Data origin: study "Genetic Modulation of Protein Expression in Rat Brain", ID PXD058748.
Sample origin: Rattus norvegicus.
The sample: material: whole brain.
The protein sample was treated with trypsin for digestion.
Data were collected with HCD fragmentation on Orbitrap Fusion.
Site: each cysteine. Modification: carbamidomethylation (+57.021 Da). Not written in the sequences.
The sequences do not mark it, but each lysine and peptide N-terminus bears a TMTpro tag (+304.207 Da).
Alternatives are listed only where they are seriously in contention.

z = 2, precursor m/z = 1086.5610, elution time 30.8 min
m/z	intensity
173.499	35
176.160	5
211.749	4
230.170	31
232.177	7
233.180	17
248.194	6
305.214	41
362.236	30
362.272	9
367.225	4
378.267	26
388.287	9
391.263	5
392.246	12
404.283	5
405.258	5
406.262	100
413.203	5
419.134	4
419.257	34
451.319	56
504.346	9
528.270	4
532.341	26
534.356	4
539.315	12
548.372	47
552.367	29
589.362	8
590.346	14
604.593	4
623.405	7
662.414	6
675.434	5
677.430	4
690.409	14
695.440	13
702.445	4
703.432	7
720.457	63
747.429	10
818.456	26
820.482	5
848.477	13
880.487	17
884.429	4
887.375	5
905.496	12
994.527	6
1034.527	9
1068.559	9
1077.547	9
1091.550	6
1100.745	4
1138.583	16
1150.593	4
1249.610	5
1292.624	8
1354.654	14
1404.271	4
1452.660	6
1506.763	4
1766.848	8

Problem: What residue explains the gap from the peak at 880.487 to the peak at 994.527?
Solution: Observed 114.040, residue mass 114.043, matched to asparagine (N).

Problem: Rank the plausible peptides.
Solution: TPSLDSEGSNCPATK
Match confidence: almost certain, 99%

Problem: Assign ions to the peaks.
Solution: {"tag ion": 305.214, "a_1": 378.267, "b_1": 406.262, "int. PSLD": 413.203, "int. GSNC": 419.134, "y_1": 451.319, "y_2-H2O": 534.356, "y_2": 552.367, "b_3": 590.346, "y_3": 623.405, "a_4": 675.434, "y_4-H2O": 702.445, "b_4": 703.432, "y_4": 720.457, "b_5": 818.456, "y_5": 880.487, "b_6": 905.496, "y_6": 994.527, "b_7": 1034.527, "precursor-H2O^2": 1077.547, "b_8": 1091.550, "y_8": 1138.583, "y_9-H2O": 1249.610, "b_10": 1292.624, "y_10": 1354.654, "b_11": 1452.660, "y_14": 1766.848}

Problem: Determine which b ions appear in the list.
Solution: b1, b3, b4, b5, b6, b7, b8, b10 and b11.

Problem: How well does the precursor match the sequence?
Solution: The mass error is +2.3 ppm, as the calculated m/z is 1086.5585.

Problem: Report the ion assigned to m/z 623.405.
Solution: The signal at m/z 623.405 is annotated y_3: the last 3 residues (ATK), charge 1+.

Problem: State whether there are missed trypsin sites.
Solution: Missed sites: 0.